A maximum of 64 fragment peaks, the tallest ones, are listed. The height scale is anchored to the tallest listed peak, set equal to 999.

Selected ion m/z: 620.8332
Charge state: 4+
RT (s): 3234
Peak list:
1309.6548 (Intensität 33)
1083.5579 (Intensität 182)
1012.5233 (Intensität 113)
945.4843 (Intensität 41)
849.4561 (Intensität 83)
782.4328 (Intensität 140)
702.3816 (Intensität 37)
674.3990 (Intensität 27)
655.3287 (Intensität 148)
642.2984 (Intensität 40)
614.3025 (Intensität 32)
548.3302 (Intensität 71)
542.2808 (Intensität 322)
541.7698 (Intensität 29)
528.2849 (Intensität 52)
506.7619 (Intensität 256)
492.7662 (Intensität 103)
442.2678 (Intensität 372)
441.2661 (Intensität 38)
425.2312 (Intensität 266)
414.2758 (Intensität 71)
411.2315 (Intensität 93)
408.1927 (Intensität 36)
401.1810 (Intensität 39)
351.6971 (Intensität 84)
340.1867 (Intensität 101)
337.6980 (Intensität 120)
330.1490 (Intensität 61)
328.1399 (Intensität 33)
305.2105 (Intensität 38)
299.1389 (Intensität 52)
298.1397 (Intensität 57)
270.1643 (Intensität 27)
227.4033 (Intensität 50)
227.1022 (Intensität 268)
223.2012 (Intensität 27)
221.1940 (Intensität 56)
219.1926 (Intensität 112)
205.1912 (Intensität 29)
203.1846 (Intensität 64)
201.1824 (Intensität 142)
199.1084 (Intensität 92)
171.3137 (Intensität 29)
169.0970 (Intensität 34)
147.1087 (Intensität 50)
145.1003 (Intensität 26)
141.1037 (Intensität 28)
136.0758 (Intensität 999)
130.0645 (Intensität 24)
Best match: [+304.2054]-HPYFYAPELLYYAN[-17.0265]K[+304.2054], probability 75%
Precursor neutral mass: 2479.304 Da
Peak annotations:
* 548.3302 = y(2)
* 782.4328 = y(4)
* 945.4843 = y(5)
* 442.2678 = b(1)
* 270.1643 = b(2)++
* 702.3816 = b(3)
* 351.6971 = b(3)++
* 849.4561 = b(4)
* 425.2312 = b(4)++
* 1012.5233 = b(5)
* 506.7619 = b(5)++
* 1083.5579 = b(6)
* 542.2808 = b(6)++
* 1309.6548 = b(8)
* 655.3287 = b(8)++
* 414.2758 = a(1)
* 674.3990 = a(3)
* 141.1037 = int(AP-CO)
* 169.0970 = int(AP)
* 199.1084 = int(PE-CO)
* 227.1022 = int(PE)
* 298.1397 = int(APE)
* 340.1867 = int(PEL)
* 408.1927 = int(PYF)
* 136.0758 = imm Y
* 305.2105 = whole tag

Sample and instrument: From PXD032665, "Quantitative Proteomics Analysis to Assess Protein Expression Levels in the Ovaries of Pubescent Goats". The biological source of the sample is Capra hircus. Sample conditions: strain: Anhui white goat; material: ovary; itraq mix: prepubertal and pubertal ovaries. The enzyme used for digestion was trypsin. Instrument = Q Exactive HF.